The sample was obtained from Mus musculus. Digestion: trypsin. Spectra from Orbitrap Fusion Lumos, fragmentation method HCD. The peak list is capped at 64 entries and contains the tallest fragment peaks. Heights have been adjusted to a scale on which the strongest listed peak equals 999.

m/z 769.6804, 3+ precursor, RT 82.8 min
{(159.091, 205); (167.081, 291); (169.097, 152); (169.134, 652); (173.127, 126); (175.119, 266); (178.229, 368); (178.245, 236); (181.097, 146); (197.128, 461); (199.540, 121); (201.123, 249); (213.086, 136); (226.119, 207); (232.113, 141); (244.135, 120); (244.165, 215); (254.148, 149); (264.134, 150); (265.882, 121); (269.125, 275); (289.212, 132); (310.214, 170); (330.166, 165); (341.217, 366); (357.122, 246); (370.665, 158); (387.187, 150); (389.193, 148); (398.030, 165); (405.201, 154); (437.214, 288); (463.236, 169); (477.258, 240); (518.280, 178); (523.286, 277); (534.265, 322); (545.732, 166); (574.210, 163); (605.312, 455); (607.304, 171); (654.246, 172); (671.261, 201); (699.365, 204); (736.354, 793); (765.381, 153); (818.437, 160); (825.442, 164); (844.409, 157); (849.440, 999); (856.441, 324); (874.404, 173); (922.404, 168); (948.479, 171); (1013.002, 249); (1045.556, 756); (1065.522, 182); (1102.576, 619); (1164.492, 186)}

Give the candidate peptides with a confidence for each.
* QMNMS(+79.97)PPPGNAGPVIMSLEEK | almost certain, 99%

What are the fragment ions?
849.440 y7, 736.354 y6, 1045.556 y9, 1102.576 y10, 605.312 y5, 534.265 int(PPPGNA), 437.214 int(PPGNA), 523.286 y9++, 269.125 int(PGN), 357.122 b3-NH3, 226.119 int(AGP), 671.261 b6-H3PO4, 1164.492 b12-H3PO4, 518.280 y4, 310.214 int(PVI), 922.404 b9-H3PO4, 330.166 int(SLE), 574.210 b5-H3PO4, 818.437 y16++, 405.201 y3, 387.187 y3-H2O, 254.148 int(GPV), 232.113 a2

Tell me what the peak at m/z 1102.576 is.
m/z 1102.576: y10, the last 10 residues (GPVIMSLEEK), charge 1+.

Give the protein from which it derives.
Polyadenylate-binding protein 2 (Pabpn1, Q8CCS6), residues 142 to 162 (shared; other genes: 1).